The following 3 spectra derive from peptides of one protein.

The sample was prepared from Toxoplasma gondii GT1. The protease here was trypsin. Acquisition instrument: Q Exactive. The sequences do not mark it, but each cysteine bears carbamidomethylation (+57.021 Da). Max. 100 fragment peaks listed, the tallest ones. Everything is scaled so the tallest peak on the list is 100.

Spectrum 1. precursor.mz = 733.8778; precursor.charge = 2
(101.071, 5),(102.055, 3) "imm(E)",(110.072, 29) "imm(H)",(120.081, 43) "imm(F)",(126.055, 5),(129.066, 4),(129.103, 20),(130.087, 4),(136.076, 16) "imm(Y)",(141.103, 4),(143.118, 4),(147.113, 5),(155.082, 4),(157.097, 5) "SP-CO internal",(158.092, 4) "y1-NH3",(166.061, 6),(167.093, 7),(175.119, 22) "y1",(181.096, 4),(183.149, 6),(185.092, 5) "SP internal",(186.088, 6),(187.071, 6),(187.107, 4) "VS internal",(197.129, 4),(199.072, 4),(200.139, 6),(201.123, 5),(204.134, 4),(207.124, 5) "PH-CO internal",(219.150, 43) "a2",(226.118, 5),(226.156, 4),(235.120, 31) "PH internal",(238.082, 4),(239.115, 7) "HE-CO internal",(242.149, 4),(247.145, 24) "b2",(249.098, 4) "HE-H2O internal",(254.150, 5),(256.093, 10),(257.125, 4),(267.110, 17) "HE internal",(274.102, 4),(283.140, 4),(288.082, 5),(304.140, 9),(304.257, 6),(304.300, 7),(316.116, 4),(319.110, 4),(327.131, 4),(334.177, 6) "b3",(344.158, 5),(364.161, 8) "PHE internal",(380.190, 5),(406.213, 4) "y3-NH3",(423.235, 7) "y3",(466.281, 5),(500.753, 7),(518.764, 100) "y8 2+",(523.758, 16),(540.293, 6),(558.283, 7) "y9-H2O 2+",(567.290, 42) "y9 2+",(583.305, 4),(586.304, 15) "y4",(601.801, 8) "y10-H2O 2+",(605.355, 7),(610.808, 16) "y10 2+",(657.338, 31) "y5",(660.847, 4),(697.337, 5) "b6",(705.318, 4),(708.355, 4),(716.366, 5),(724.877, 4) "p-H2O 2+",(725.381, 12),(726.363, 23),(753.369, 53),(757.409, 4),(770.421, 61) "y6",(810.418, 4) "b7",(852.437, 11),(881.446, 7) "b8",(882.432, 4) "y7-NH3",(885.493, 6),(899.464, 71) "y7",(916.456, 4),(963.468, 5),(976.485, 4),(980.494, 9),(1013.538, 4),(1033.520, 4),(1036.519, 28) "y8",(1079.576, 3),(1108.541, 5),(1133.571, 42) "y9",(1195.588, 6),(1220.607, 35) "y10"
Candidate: FVSPHELAYTFR
How sure: high
Other possibilities: none found

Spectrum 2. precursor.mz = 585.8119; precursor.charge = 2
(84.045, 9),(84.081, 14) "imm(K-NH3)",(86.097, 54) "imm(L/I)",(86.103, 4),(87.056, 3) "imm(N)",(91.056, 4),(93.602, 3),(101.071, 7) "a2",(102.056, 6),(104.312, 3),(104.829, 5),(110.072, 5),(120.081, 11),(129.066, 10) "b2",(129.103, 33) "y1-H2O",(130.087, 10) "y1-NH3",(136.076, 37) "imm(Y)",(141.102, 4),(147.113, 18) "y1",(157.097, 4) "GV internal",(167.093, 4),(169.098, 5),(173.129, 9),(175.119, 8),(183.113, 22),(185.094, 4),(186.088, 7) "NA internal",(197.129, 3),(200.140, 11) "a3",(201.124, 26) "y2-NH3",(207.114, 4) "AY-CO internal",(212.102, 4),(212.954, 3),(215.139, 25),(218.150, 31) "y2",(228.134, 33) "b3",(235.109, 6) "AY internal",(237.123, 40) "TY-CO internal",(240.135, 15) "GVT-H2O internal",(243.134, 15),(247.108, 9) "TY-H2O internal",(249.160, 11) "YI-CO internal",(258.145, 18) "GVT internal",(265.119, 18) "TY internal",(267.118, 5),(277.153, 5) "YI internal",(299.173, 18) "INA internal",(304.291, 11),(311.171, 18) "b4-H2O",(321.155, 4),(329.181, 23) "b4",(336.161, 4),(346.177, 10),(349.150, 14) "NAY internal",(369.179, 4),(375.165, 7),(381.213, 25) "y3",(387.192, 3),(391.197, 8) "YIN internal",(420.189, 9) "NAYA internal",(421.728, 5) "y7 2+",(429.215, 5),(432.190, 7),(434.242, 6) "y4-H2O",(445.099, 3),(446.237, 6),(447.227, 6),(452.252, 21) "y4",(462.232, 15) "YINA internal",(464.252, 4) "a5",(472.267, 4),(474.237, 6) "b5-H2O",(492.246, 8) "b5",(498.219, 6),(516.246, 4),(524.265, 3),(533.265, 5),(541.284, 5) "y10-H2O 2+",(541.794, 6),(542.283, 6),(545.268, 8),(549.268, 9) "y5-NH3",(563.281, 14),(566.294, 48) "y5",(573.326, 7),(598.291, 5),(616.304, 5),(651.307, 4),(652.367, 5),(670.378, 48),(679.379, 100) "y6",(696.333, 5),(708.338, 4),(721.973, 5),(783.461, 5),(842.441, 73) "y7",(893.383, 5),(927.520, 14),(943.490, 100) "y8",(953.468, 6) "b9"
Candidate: AGVTYINAYAK
How sure: high
Other possibilities: none found
Probable second peptide in the scan: LEGSLPPSLEK/2 at m/z 585.32, with b2 243.134, y5 573.326, y6 670.378, y7 783.461, y9 927.520

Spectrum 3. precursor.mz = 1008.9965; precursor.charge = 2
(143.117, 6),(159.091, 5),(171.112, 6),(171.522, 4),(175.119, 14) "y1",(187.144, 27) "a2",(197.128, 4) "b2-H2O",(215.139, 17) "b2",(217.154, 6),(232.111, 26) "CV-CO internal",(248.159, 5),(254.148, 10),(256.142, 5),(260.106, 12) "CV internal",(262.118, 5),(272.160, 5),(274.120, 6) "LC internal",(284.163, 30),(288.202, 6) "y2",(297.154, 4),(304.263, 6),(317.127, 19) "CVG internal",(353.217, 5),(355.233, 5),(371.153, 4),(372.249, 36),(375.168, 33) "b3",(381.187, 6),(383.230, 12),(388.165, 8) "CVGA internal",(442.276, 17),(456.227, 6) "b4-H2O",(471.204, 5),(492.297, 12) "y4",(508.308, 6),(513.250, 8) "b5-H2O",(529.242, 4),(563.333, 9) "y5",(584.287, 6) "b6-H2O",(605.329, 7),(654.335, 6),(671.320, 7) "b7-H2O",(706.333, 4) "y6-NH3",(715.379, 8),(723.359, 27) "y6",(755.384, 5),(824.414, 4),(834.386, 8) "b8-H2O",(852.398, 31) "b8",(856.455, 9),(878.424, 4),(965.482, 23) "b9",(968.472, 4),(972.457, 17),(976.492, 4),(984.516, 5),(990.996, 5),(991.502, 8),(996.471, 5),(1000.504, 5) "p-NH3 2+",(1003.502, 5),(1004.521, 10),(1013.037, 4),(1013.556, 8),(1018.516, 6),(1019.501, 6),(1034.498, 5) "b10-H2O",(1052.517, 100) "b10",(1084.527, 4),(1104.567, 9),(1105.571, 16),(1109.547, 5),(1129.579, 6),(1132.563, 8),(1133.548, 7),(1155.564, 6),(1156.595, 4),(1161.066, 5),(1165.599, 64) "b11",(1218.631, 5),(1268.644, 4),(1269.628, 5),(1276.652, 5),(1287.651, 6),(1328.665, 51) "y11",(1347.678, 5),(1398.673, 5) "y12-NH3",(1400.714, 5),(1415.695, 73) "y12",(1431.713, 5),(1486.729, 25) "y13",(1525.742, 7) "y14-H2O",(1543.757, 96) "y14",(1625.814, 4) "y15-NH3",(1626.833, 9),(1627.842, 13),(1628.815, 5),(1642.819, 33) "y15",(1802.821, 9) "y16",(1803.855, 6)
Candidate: TLCVGASYISLECAGFLR
How sure: high
Other possibilities: none found

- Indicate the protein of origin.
  Thioredoxin reductase (TGGT1_309730, S7W164).

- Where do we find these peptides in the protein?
  AGVTYINAYAK (271-281), FVSPHELAYTFR (282-293), TLCVGASYISLECAGFLR (341-358).

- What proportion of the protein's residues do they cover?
  41/662 residues (6%).